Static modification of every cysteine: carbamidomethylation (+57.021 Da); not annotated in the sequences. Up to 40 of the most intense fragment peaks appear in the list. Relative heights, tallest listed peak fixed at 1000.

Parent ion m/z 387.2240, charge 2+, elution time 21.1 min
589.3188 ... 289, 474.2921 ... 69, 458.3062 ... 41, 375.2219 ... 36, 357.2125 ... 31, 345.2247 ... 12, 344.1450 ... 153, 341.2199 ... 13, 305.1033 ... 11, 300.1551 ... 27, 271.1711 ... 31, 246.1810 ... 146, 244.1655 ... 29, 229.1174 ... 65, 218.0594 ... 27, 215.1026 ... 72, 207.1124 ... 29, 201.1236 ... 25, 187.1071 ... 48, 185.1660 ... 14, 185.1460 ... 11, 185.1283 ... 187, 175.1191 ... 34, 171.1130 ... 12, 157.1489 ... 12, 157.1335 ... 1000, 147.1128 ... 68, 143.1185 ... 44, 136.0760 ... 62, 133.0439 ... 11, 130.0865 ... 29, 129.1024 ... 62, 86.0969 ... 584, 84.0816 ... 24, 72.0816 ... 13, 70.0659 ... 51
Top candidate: AIDVEVK - very high
Mods: none | Molecular formula: C34H60N8O12 | Intensity explained: 87% | Protein's organism: Psylliodes chrysocephalus | Precursor neutral mass: 772.433 Da
Identified fragments: y1 147.11, y2 246.18, y3 375.22, y4 474.29, y5 589.32, b2 185.13, b3 300.16, y1-H2O 129.10, y1-NH3 130.09, y3-H2O 357.21, a2 157.13, int(DV-CO) 187.11, int(ID-CO) 201.12, int(DV) 215.10, int(ID) 229.12, int(DVE) 344.15, Imm-V 72.08, Imm-K-NH3 84.08, Imm-L/I 86.10

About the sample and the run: Origin (species): Psylliodes chrysocephalus. Conditions of this sample: material: whole body, adult females (pool of 4). Proteins were proteolysed with trypsin. The measurements used Q Exactive as the mass spectrometer and HCD for fragmentation.